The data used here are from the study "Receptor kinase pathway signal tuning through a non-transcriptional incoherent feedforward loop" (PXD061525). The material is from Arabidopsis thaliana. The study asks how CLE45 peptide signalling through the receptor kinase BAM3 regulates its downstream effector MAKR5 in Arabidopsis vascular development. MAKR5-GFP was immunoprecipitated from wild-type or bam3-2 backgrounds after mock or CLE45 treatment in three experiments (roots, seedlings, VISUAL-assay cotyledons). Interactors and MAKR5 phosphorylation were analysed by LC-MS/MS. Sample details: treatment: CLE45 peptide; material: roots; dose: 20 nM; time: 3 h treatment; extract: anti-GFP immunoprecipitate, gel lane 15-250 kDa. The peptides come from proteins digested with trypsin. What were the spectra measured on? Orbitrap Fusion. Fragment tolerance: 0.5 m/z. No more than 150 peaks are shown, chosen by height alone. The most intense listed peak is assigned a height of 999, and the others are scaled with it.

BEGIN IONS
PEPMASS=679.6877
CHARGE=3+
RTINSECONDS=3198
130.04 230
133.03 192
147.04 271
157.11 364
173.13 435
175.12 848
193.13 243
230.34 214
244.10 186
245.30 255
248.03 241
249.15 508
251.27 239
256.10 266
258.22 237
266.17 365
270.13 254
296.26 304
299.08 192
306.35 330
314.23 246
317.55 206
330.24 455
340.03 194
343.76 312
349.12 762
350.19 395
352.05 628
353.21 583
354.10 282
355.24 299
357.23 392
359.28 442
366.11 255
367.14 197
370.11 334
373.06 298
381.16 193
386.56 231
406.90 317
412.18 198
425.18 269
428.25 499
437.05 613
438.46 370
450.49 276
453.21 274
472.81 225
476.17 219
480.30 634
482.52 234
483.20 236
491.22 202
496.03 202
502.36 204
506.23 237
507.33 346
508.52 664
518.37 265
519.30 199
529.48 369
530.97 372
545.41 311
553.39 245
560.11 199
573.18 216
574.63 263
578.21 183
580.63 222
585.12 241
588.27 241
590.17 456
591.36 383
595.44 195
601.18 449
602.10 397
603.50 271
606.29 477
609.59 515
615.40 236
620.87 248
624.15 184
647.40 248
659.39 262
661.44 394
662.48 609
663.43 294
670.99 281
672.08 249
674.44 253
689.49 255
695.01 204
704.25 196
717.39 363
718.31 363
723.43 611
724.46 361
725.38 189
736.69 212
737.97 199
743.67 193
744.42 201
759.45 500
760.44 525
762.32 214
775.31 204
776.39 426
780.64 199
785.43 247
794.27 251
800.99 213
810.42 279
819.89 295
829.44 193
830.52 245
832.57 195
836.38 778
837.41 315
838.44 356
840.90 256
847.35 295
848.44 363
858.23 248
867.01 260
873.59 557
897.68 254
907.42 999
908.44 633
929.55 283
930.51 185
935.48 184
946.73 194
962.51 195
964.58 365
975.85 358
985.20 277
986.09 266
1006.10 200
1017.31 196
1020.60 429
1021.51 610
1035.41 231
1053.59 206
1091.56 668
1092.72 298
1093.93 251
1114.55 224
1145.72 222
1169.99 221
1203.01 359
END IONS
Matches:
#1 SGIPNFC[+57.0215]AVALALNELGYK [0.99]
Calculated monoisotopic mass: 2036.0401 Da; Matched intensity: 17%; Bond coverage: 12 of 18; Neutral mass: 2036.041 Da
Interpreted peaks: y1 (147.04), b3 (258.22), b4 (355.24), y4 (480.30), b12++ (601.18), y6 (723.43), y6 M+1 (724.46), b7 (776.39), y7 (836.38), y7 M+1 (837.41), b8 (847.35), y8 (907.42), y8 M+1 (908.44), y18++ (975.85), y9 (1020.60), y10 (1091.56), y10 M+1 (1092.72)